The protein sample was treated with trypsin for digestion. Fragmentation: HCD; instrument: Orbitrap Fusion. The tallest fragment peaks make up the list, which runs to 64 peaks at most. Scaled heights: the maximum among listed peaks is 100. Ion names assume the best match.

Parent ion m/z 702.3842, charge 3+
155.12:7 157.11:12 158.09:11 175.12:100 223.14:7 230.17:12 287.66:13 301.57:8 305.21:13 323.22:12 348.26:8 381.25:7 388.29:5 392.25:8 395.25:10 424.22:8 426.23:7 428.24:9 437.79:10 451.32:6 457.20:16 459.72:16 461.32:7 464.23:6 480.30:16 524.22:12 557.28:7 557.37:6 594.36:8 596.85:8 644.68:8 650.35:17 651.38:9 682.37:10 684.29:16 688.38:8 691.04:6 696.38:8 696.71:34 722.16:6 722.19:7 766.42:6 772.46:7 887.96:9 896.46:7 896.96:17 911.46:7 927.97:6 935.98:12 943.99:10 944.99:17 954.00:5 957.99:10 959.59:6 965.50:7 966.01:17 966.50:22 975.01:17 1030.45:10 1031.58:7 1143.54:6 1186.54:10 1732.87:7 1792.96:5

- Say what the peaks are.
  175.12 y1; 223.14 y3^2; 287.66 y4^2; 459.72 y7^2; 461.32 b1; 395.25 b4^2; 959.59 b6; 480.30 b6^2; 594.36 b8^2; 651.38 b9^2; 766.42 b11^2; 157.11 y1-H2O; 158.09 y1-NH3; 428.24 y3-NH3; 557.28 y4-NH3; 1030.45 y8-NH3; 1186.54 y10-NH3; 557.37 b2-NH3; 772.46 b4-NH3; 696.38 precursor-H2O^3; 696.71 precursor-NH3^3; 305.21 intact tag

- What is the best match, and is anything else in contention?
  [+304.2071]-RLSQIGVENTEENRR
Posterior probability: 0.99

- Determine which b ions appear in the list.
  b1, b4, b6, b8, b9 and b11.

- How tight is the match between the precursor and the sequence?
  Theoretical m/z 702.3843; mass error -0.1 ppm.

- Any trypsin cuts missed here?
  The enzyme failed to cut after R1 and R14, giving a count of 2.

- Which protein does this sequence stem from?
  Fructose-bisphosphate aldolase C (Aldoc, P09117), residues 43 to 57.